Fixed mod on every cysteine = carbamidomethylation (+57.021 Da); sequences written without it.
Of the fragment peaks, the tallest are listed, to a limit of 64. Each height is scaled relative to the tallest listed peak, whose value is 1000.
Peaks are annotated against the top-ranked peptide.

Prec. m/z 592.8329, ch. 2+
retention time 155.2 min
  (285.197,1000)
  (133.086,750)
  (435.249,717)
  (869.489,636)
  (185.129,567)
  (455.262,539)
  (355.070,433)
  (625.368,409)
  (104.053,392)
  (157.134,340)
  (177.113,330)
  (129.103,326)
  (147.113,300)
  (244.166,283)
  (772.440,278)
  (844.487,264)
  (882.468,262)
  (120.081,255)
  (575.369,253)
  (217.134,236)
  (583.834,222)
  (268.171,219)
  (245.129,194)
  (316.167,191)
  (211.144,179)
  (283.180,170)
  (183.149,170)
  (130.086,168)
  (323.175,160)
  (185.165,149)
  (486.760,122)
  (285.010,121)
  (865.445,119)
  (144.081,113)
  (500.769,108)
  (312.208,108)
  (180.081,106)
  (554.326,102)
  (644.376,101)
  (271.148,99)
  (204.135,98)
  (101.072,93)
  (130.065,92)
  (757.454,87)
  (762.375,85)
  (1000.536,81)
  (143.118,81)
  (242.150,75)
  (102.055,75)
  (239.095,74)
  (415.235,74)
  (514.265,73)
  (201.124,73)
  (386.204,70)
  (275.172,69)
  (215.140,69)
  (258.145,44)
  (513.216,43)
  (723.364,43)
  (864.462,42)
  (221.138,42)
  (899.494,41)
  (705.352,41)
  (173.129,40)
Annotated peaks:
147.113,y1
244.166,y2
455.262,y4
554.326,y5
625.368,y6
772.440,y7
869.489,y8
435.249,y8 2+
1000.536,y9
500.769,y9 2+
185.129,b2
316.167,b3
129.103,y1-H2O
130.086,y1-NH3
157.134,a2
217.134,PF-CO internal
245.129,PF internal
415.235,PFAV internal
104.053,imm M
120.081,imm F
Proposed peptide: ALMPFAVPNPK - 0.90
Chemical formula: C56H89N13O13S | Error: +7.5 ppm | Share of listed intensity explained: 47% | Order not fixed by the main ion series: A1-L2, P8-N9

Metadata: Taxonomy: Homo sapiens. The sample: method: Q Exactive, LC-MS/MS. Fragmentation by HCD.